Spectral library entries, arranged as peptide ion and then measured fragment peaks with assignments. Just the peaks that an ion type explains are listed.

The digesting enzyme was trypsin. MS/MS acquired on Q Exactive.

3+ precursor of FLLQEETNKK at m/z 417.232
(87.056,34) = imm. N
(102.055,58) = imm. E
(120.081,999) = imm. F
(130.086,135) = y1-NH3
(147.113,165) = y1
(233.165,322) = a2
(257.197,243) = y2-H2O
(261.160,85) = b2
(275.208,39) = y2
(490.299,84) = y4
(619.340,41) = y5
(730.374,31) = y6-H2O
(748.385,151) = y6
(859.411,94) = y7-NH3
(876.444,42) = y7
(989.526,100) = y8
Confidence in the match: 0.99

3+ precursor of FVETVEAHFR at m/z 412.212
(102.055,75) = imm. E
(120.081,999) = imm. F
(173.128,123) = int(TV-CO)
(175.119,139) = y1
(201.123,95) = int(TV)
(203.103,37) = int(ET-CO)
(213.087,71) = int(ET-H2O)
(219.149,265) = a2
(229.119,70) = int(VE)
(230.129,27) = y3 2+
(231.098,26) = int(ET)
(247.144,31) = b2
(322.187,61) = y2
(330.166,35) = y5 2+
(338.146,18) = int(EAH)
(459.246,78) = y3
(530.283,258) = y4
(641.314,79) = y5-H2O
(659.325,301) = y5
(758.396,139) = y6
(859.442,91) = y7
(970.472,60) = y8-H2O
Confidence in the match: 0.99

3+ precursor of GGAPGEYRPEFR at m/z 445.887
(112.087,26) = imm. R-NH3
(120.081,115) = imm. F
(136.076,65) = imm. Y
(155.082,54) = int(PG)
(158.092,27) = a3
(159.076,31) = int(GE-CO)
(175.119,150) = y1
(187.072,39) = int(GE)
(284.124,22) = int(PGE)
(322.187,232) = y2
(548.283,111) = y4
(603.290,23) = int(PGEYR)
(850.421,55) = y6-NH3
(867.447,250) = y6
(996.489,61) = y7
(1036.485,33) = y8-NH3
(1053.511,683) = y8
(1133.538,76) = y9-NH3
(1150.563,999) = y9
(1221.602,44) = y10
Confidence in the match: 0.99